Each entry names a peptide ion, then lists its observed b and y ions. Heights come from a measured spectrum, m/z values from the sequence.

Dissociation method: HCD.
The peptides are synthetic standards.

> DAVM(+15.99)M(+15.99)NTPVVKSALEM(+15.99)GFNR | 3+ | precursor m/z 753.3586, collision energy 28
#1 175.119   1282 = y1
#2 187.071   3589 = b2
#3 286.140   3333 = b3
#4 289.162   256 = y2
#5 433.175   2051 = b4
#6 441.711   513 = y7++
#7 493.252   1025 = y4
#8 580.211   513 = b5
#9 584.793   3333 = y10++
#10 634.327   1794 = y11++
#11 640.287   1538 = y5
#12 653.312   769 = b12++
#13 694.253   256 = b6
#14 732.387   10000 = y13++
#15 745.373   256 = b14++
#16 769.330   2307 = y6
#17 782.911   2563 = y14++
#18 795.301   1025 = b7
#19 839.933   3589 = y15++
#20 882.414   3076 = y7
#21 883.412   1025 = b16++
#22 913.450   5386 = y16++
#23 953.451   1025 = y8
#24 986.968   5640 = y17++
#25 991.422   256 = b9
#26 1036.502   769 = y18++
#27 1040.483   2307 = y9
#28 1042.479   513 = b19++
#29 1168.578   769 = y10

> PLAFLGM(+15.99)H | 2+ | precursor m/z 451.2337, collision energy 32
#1 156.077   10000 = y1
#2 211.144   7998 = b2
#3 282.181   4199 = b3
#4 303.112   2000 = y2
#5 360.134   5400 = y3
#6 429.250   1000 = b4
#7 473.218   3999 = y4
#8 542.334   200 = b5
#9 599.355   400 = b6
#10 620.286   3201 = y5
#11 691.323   6899 = y6
#12 804.407   2400 = y7

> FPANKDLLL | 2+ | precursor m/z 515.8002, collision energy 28
#1 132.102   1899 = y1
#2 245.128   1400 = b2
#3 245.186   1400 = y2
#4 316.166   400 = b3
#5 393.711   1100 = b7++
#6 430.208   200 = b4
#7 442.266   10000 = y8++
#8 450.253   1600 = b8++
#9 558.303   300 = b5
#10 601.392   300 = y5
#11 673.330   500 = b6
#12 715.435   900 = y6
#13 883.525   1600 = y8
#14 899.499   1899 = b8

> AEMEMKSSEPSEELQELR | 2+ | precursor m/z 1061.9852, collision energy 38
#1 175.119   1600 = y1
#2 201.087   5000 = b2
#3 288.203   2400 = y2
#4 332.127   2600 = b3
#5 417.246   500 = y3
#6 461.170   3201 = b4
#7 545.304   600 = y4
#8 592.211   500 = b5
#9 658.388   1500 = y5
#10 766.384   600 = y13++
#11 787.431   1200 = y6
#12 807.338   600 = b7
#13 916.473   300 = y7
#14 1003.505   800 = y8
#15 1023.412   100 = b9
#16 1100.558   10000 = y9
#17 1229.601   1200 = y10
#18 1316.633   3401 = y11
#19 1403.665   5898 = y12
#20 1531.760   1100 = y13
#21 1662.800   300 = y14

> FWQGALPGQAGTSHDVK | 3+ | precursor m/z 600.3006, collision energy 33
#1 147.113   1600 = y1
#2 246.181   3601 = y2
#3 334.155   5498 = b2
#4 361.208   900 = y3
#5 407.706   400 = y8++
#6 462.214   900 = b3
#7 471.736   200 = y9++
#8 500.246   1000 = y10++
#9 519.235   300 = b4
#10 548.773   10000 = y11++
#11 585.299   1300 = y5
#12 590.272   700 = b5
#13 605.315   1400 = y12++
#14 686.347   1400 = y6
#15 703.356   900 = b6
#16 733.373   200 = y15++
#17 743.368   4399 = y7
#18 814.405   5000 = y8
#19 942.464   500 = y9
#20 999.485   2500 = y10
#21 1096.538   9399 = y11
#22 1209.622   500 = y12

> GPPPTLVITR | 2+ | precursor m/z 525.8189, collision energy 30
#1 155.081   4500 = b2
#2 252.134   800 = b3
#3 389.251   100 = y3
#4 400.255   400 = y7++
#5 448.782   3201 = y8++
#6 488.319   300 = y4
#7 497.308   400 = y9++
#8 601.403   100 = y5
#9 702.451   300 = y6
#10 799.504   4700 = y7
#11 896.556   10000 = y8

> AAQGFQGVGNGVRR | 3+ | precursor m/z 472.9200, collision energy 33
#1 143.081   1100 = b2
#2 175.119   1200 = y1
#3 271.140   200 = b3
#4 328.162   200 = b4
#5 329.691   700 = y6++
#6 379.225   200 = y7++
#7 407.736   2900 = y8++
#8 471.765   2000 = y9++
#9 545.299   1500 = y10++
#10 573.810   10000 = y11++
#11 637.839   3601 = y12++
#12 673.358   800 = y13++
#13 814.464   300 = y8

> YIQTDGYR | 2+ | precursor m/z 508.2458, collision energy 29
#1 175.119   700 = y1
#2 255.619   500 = y4++
#3 277.155   1801 = b2
#4 306.143   100 = y5++
#5 338.182   300 = y2
#6 370.172   400 = y6++
#7 395.204   2700 = y3
#8 405.213   500 = b3
#9 426.714   200 = y7++
#10 510.231   2900 = y4
#11 611.278   4600 = y5
#12 739.337   10000 = y6
#13 852.421   800 = y7

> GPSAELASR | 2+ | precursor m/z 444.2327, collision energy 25
#1 155.081   3601 = b2
#2 175.119   300 = y1
#3 242.114   2200 = b3
#4 262.151   1000 = y2
#5 313.151   1000 = b4
#6 333.188   3000 = y3
#7 367.196   200 = y7++
#8 415.722   3799 = y8++
#9 442.193   800 = b5
#10 446.272   5400 = y4
#11 555.277   500 = b6
#12 575.315   6899 = y5
#13 626.314   200 = b7
#14 646.352   4900 = y6
#15 733.384   10000 = y7

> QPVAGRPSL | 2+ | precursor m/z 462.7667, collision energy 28
#1 132.102   500 = y1
#2 219.134   100 = y2
#3 300.677   200 = y6++
#4 316.187   1200 = y3
#5 350.211   700 = y7++
#6 397.219   3000 = b8++
#7 398.737   700 = y8++
#8 472.288   500 = y4
#9 529.309   8101 = y5
#10 600.346   10000 = y6
#11 699.415   6899 = y7
#12 796.468   200 = y8

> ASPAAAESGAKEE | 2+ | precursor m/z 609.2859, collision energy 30
#1 148.060   1100 = y1
#2 159.076   1700 = b2
#3 256.129   400 = b3
#4 277.103   400 = y2
#5 327.166   500 = b4
#6 398.203   800 = b5
#7 405.198   500 = y3
#8 530.251   10000 = y11++
#9 533.257   400 = y5
#10 573.767   500 = y12++
#11 620.289   1400 = y6
#12 749.331   1300 = y7
#13 820.368   1899 = y8
#14 891.405   2600 = y9
#15 962.443   1100 = y10
#16 1059.495   1000 = y11

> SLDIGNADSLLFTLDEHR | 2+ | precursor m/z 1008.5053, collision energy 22
#1 770.379   5000 = y6
#2 794.392   5000 = y14++
#3 850.934   10000 = y15++
#4 908.447   10000 = y16++
#5 917.448   10000 = y7
#6 1030.532   5000 = y8